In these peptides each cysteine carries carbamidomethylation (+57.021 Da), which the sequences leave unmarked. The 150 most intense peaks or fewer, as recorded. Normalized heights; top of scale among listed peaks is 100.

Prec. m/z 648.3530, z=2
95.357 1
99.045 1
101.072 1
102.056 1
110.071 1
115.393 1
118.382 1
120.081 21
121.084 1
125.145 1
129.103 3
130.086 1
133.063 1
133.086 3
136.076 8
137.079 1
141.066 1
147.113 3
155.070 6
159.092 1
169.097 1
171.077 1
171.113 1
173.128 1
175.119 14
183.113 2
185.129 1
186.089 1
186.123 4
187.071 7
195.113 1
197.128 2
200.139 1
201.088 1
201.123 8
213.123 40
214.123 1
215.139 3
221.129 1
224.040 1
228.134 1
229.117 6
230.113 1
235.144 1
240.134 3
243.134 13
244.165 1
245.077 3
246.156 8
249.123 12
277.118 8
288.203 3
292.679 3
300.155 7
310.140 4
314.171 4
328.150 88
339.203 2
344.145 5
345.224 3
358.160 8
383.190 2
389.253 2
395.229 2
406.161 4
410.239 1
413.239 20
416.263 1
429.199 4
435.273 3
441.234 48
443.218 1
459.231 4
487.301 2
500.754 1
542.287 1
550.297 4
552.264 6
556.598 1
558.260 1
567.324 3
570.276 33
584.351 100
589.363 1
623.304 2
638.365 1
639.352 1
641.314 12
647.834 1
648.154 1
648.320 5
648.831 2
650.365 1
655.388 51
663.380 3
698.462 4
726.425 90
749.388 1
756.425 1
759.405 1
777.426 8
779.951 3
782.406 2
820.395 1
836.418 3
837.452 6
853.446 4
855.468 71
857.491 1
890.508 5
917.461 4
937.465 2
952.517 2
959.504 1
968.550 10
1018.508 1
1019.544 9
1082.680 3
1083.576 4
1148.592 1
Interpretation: (fo)-LADLEAAPAAVAR
Probability correct: 90%
Competing matches: none found
PTMs: formylation on the N-terminus; Elemental formula: C56H94N16O19; Monoisotopic mass: 1294.6881 Da; Error: +2.6 ppm; Intensity explained: 78%; Bond coverage: 11 of 12; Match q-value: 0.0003; Measured neutral mass: 1294.691 Da; Order taken from the database: L1-A2
Fragment matches: 102.056 immonium E; 169.097 int. AP; 171.113 int. AV; 175.119 y1; 185.129 a2; 187.071 int. AD; 195.113 b2-H2O; 201.088 int. EA; 201.123 int. DL-CO; 213.123 b2; 215.139 int. LE-CO; 229.117 int. DL; 240.134 int. AAP; 243.134 int. LE; 246.156 y2; 292.679 y6(2+); 300.155 a3; 310.140 b3-H2O; 314.171 int. LEA; 328.150 b3; 339.203 int. PAAV; 345.224 y3; 358.160 int. DLE; 410.239 int. PAAVA; 413.239 a4; 416.263 y4; 429.199 int. ADLE; 441.234 b4; 487.301 y5; 552.264 b5-H2O; 567.324 y6-NH3; 570.276 b5; 584.351 y6; 623.304 b6-H2O; 638.365 y7-NH3; 639.352 precursor-H2O(2+); 641.314 b6; 655.388 y7; 726.425 y8; 837.452 y9-H2O; 855.468 y9; 968.550 y10; 1083.576 y11

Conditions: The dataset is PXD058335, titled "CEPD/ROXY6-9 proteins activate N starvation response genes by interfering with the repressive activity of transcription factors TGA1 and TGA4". Material from Arabidopsis thaliana was analysed. Digest: trypsin. Instrument | Q Exactive HF. Multiply charged fragments may be listed at their singly charged m/z, since the data were charge-deconvoluted.